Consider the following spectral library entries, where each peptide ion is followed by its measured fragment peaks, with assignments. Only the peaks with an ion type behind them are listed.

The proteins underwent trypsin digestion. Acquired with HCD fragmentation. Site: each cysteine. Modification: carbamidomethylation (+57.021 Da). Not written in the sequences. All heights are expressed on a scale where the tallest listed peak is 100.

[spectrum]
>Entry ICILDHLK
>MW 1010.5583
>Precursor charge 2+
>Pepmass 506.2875
# m/z	Int.	Annotation
110.071	100	Imm-H
129.102	89	y1-H2O
130.087	49	y1-NH3
133.043	19	Imm-C(cam)
147.113	96	y1
246.128	68	a2
260.198	31	y2
274.122	91	b2
366.178	31	internal LDH
387.207	10	b3
397.256	38	y3
441.236	16	y7-NH3++
449.744	20	y7++
479.264	34	internal ILDH
512.281	19	y4
625.372	59	y5
738.452	86	y6
881.463	15	y7-NH3
898.485	87	y7
How sure: 99%

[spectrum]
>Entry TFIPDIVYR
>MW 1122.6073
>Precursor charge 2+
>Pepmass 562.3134
# m/z	Int.	Annotation
120.081	40	Imm-F
136.076	22	Imm-Y
175.119	11	y1
183.149	3	internal IP-CO
185.091	3	internal PD-CO
211.144	3	internal IP
213.088	10	internal PD
221.129	83	a2
233.167	3	internal FI-CO
249.124	60	b2
261.158	3	internal FI
326.171	8	internal IPD
381.711	20	y6++
425.239	3	internal PDIV
437.251	5	y3
550.337	28	y4
665.359	12	y5
762.416	100	y6
875.499	17	y7
How sure: 99%